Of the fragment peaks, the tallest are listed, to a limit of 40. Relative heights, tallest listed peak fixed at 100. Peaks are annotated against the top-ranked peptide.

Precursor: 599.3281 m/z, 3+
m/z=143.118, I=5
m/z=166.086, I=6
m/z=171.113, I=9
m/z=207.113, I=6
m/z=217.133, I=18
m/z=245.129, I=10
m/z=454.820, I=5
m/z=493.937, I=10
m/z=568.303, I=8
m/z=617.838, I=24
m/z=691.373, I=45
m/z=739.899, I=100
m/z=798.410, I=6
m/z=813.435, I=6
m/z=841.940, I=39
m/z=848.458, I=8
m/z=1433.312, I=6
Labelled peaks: 143.118 -> a2; 171.113 -> b2; 217.133 -> int(FP-CO); 245.129 -> int(FP); 568.303 -> y10++; 617.838 -> y11++; 691.373 -> y12++; 739.899 -> y13++; 813.435 -> y14++; 841.940 -> y15++; 848.458 -> y8
Peptide candidates:
- IGFPFVMRPSYVLGGR (0.90)
Modified residues: none; Formula: C85H130N22O19S; Precursor error: +1.2 ppm; Matched intensity: 87%; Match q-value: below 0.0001; Taxon: Caulobacter vibrioides; Neutral mass: 1794.962 Da; Stretches of unproven order: M7-R8, P9-R16

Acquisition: The sample material stems from Caulobacter vibrioides. Recorded for this sample: strain: NA1000 derivative; material: cells; extract: anti-FLAG co-immunoprecipitation after formaldehyde crosslinking. The peptides come from proteins digested with trypsin. MS2 spectra: HCD, acquired on Q Exactive Plus.